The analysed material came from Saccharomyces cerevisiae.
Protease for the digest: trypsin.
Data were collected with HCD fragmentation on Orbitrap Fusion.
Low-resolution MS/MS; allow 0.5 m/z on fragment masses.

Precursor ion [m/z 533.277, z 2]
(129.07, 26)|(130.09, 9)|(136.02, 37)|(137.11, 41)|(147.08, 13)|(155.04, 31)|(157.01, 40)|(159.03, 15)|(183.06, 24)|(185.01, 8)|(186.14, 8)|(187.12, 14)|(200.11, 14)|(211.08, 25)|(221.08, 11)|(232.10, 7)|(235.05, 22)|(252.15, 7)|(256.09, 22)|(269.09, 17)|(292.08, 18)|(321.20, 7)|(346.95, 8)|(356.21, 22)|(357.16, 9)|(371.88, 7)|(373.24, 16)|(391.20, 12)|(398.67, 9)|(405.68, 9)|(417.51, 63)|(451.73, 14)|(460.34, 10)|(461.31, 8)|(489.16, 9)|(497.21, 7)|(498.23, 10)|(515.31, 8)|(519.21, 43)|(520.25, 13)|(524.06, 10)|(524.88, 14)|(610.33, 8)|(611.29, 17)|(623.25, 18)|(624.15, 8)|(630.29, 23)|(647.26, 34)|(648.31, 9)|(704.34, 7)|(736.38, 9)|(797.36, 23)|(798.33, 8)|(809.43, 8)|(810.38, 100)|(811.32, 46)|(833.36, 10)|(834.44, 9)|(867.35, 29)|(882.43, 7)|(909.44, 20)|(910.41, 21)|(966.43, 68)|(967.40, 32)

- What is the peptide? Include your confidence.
  1) VGVYQYSNK(+8): 99%

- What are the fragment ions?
  129.07 (a2+), 136.02 (immonium Y), 137.11 (y1-H2O+), 155.04 (y1+), 157.01 (b2+), 252.15 (y2-NH3+), 256.09 (b3+), 269.09 (y2+), 356.21 (y3+), 391.20 (a4+), 405.68 (y6++), 519.21 (y4+), 520.25 (y4+ 13C), 630.29 (y5-NH3+), 647.26 (y5+), 648.31 (y5+ 13C), 797.36 (b7+), 798.33 (b7+ 13C), 810.38 (y6+), 811.32 (y6+ 13C), 909.44 (y7+), 966.43 (y8+), 967.40 (y8+ 13C)

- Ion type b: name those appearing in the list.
  b2, b3 and b7.